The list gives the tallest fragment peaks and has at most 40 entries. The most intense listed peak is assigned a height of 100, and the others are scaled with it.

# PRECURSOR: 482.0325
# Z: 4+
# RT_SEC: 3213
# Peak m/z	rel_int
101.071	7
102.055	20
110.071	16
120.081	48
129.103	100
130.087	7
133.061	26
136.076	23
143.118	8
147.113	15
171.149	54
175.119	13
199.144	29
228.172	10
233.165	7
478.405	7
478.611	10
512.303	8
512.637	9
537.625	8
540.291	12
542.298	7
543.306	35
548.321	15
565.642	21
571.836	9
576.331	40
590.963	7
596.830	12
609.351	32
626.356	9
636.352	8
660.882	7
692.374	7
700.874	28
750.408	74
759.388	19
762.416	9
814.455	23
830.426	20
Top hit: VVVKVEESRPGAIAETLK (prob. 99%)
Modified residues: none | Mass error: +0.8 ppm | Matched intensity: 60% | Residues whose order the peaks leave open: S8-A12, I13-L17
Interpreted peaks: 102.055 Imm-E, 129.103 y1-18, 130.087 y1-17, 147.113 y1, 171.149 a2, 199.144 b2, 228.172 VK internal, 543.306 y15(3+), 571.836 y11(2+), 576.331 y16(3+), 609.351 y17(3+), 626.356 b12(2+), 636.352 y12(2+), 700.874 y13(2+), 750.408 y14(2+), 814.455 y15(2+)

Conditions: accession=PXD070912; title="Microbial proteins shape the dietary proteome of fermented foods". Conditions of this sample: material: tempeh; extract: SDS lysate, S-Trap tryptic peptides. Enzyme used for proteolysis: trypsin. Acquired on Orbitrap Exploris 480 with HCD.